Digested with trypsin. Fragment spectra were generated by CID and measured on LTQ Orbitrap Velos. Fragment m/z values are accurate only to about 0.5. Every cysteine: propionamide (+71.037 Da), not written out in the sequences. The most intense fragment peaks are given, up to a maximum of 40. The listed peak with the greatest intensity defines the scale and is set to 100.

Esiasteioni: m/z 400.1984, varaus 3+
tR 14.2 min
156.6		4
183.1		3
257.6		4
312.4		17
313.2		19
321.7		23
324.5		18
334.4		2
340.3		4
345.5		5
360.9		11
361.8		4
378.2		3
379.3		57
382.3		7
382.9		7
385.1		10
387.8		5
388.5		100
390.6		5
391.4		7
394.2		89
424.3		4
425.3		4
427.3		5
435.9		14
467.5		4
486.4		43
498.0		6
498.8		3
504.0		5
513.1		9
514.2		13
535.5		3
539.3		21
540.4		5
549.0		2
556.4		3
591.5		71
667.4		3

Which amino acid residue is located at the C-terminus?
Arginine (R)

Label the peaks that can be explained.
312.4 -> y2 +HR, 427.3 -> y3 +D, 514.2 -> y4 +S, 321.7 -> y5(2+) +Q, 379.3 -> y6(2+) +D, 435.9 -> y7(2+) +I, 486.4 -> y8(2+) +T, 324.5 -> y8(3+), 513.1 -> b9(2+), 424.3 -> b4-H2O, 425.3 -> b4-NH3, 539.3 -> b5-H2O, 667.4 -> b6-H2O, 394.2 -> prec-H2O(3+), 540.4 -> b5-H2O isotope

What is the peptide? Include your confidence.
  QVTIDQSDHR 0.99

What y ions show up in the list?
y2, y3, y4, y5, y6, y7 and y8.

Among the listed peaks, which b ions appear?
b9.

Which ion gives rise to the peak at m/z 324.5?
Ion: y8(3+). m/z: 324.5. Corresponds to the last 8 residues (TIDQSDHR), charge 3+.